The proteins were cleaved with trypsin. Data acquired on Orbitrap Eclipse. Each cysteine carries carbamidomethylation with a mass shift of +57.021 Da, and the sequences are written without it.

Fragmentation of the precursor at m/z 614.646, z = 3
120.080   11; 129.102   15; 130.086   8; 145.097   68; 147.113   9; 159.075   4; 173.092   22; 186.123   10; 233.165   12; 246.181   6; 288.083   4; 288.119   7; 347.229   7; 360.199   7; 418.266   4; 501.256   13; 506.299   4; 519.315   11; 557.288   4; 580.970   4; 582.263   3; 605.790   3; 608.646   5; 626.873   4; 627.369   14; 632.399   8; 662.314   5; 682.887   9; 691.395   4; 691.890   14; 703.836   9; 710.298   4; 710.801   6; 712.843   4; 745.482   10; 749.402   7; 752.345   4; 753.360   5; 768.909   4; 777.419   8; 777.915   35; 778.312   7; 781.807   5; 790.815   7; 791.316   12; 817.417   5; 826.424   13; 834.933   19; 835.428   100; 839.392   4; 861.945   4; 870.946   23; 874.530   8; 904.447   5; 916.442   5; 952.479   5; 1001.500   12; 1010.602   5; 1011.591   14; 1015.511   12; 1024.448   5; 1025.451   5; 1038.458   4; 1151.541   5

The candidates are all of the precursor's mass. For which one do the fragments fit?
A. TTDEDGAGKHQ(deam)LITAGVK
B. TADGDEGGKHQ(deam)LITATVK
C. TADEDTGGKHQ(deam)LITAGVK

The answer is B. Matched b and y ions per candidate: 3 for A, 20 for B and 7 for C.

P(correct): 99%
Labelled peaks: 835.43 is y16++; 145.10 is a2; 777.92 is y15++; 870.95 is y17++; 173.09 is b2; 129.10 is y1-H2O; 691.89 is y13++; 627.37 is y12++; 1011.59 is y9; 826.42 is y16-H2O++; 519.32 is y5; 745.48 is y7; 186.12 is int GK; 147.11 is y1; 682.89 is y13-H2O++; 703.84 is b14-H2O++; 874.53 is y8; 632.40 is y6; 130.09 is y1-NH3; 749.40 is y14++; 288.12 is b3; 347.23 is y3; 246.18 is y2; 662.31 is b13++; 608.65 is precursor-H2O+++; 557.29 is y16+++; 288.08 is int DGD; 768.91 is y15-H2O++; 712.84 is b14++; 506.30 is y9++; 861.95 is y17-H2O++; 418.27 is y4